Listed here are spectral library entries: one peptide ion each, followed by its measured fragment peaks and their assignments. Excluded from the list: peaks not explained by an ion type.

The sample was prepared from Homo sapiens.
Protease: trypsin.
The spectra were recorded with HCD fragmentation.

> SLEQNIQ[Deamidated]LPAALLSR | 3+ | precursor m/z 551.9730
141.1017,141 <internal PA-CO>
157.1329,60 <internal AL-CO>
169.0967,154 <internal PA>
173.1277,219 <a2+>
175.1183,146 <y1+>
185.1284,70 <internal AL>
199.1797,85 <internal LL-CO>
201.1228,162 <b2+>
215.1377,49 <internal LE-CO>
227.1747,50 <internal LL>
240.1329,96 <internal PAA>
243.1326,76 <internal LE>
245.1245,49 <y2-NH3+>
262.1486,84 <y2+>
330.1632,60 <b3+>
353.2178,70 <internal LPAA>
364.2249,391 <y7++>
375.2340,183 <y3+>
476.2828,119 <y9-H2O++>
488.3185,178 <y4+>
555.2379,91 <b5-NH3+>
559.3533,412 <y5+>
572.2662,89 <b5+>
630.3907,438 <y6+>
668.3221,48 <b6-NH3+>
685.3501,107 <b6+>
727.4423,1000 <y7+>
796.3777,54 <b7-H2O+>
797.3669,63 <b7-NH3+>
814.3862,79 <b7+>
840.5348,108 <y8+>
969.5700,90 <y9+>
Chance of being right: 0.99

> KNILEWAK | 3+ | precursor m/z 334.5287
129.1016,583 <y1-H2O+>
130.0856,331 <y1-NH3+>
147.1120,446 <y1+>
159.0907,234 <Imm-W>
194.1039,125 <y3-NH3++>
200.1383,218 <y2-H2O+>
201.1219,47 <y2-NH3+>
218.1486,483 <y2+>
225.1335,94 <b2-H2O+>
226.1174,237 <b2-NH3+>
228.1331,109 <internal NI>
230.1277,68 <internal WA-CO>
243.1444,263 <b2+>
258.1220,52 <internal WA>
288.1330,70 <internal EW-CO>
298.1170,196 <internal EW-H2O>
316.1269,48 <internal EW>
328.2321,110 <a3+>
338.2166,685 <b3-H2O+>
339.1973,382 <b3-NH3+>
341.2166,51 <internal NIL>
356.2269,1000 <b3+>
404.2269,449 <y3+>
441.3157,62 <a4+>
451.2992,72 <b4-H2O+>
452.2845,91 <b4-NH3+>
469.3106,222 <b4+>
515.2585,552 <y4-H2O+>
533.2689,353 <y4+>
598.3482,24 <b5+>
646.3481,25 <y5+>
Chance of being right: 0.99

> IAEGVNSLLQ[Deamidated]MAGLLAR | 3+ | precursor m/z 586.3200
157.1327,185 <a2+>
173.1284,90 <internal SL-CO>
175.1183,421 <y1+>
183.1126,56 <internal SL-H2O>
185.1279,225 <b2+>
199.1799,211 <internal LL-CO>
201.1229,195 <internal SL>
227.1741,73 <internal LL>
242.1496,183 <internal AGL>
243.1320,80 <internal LQ[Deamidated]>
246.1550,101 <y2+>
355.2305,71 <internal AGLL>
359.2382,187 <y3+>
472.3222,216 <y4+>
529.3435,1000 <y5+>
600.3798,847 <y6+>
653.3228,82 <b7-H2O+>
671.3337,194 <b7+>
714.3911,75 <y7-NH3+>
731.4190,721 <y7+>
784.4142,102 <b8+>
860.4636,523 <y8+>
973.5422,227 <y9+>
1009.5076,64 <b10-NH3+>
1026.5360,83 <b10+>
Chance of being right: 0.90

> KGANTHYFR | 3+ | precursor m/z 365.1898
110.0710,372 <Imm-H>
120.0806,89 <b3-H2O++>
129.0657,108 <internal GA>
136.0756,188 <Imm-Y>
158.0922,58 <y1-NH3+>
175.1188,529 <y1+>
240.1344,69 <b3-NH3+>
243.1082,74 <internal GAN>
305.1604,101 <b6++>
311.6580,308 <y4++>
322.1869,316 <y2+>
354.1766,99 <b4-NH3+>
359.5128,66 <p-NH3+++>
362.1820,141 <y5++>
402.1761,58 <internal THY>
410.6887,59 <y6-NH3++>
419.2025,96 <y6++>
454.7211,59 <y7++>
455.2232,65 <b5-NH3+>
467.2412,77 <y3-H2O+>
468.2229,75 <y3-NH3+>
474.2273,101 <y8-H2O++>
474.7195,155 <y8-NH3++>
483.2324,261 <y8++>
485.2499,1000 <y3+>
622.3083,516 <y4+>
723.3565,266 <y5+>
820.3773,71 <y6-NH3+>
837.3984,122 <y6+>
Chance of being right: 0.99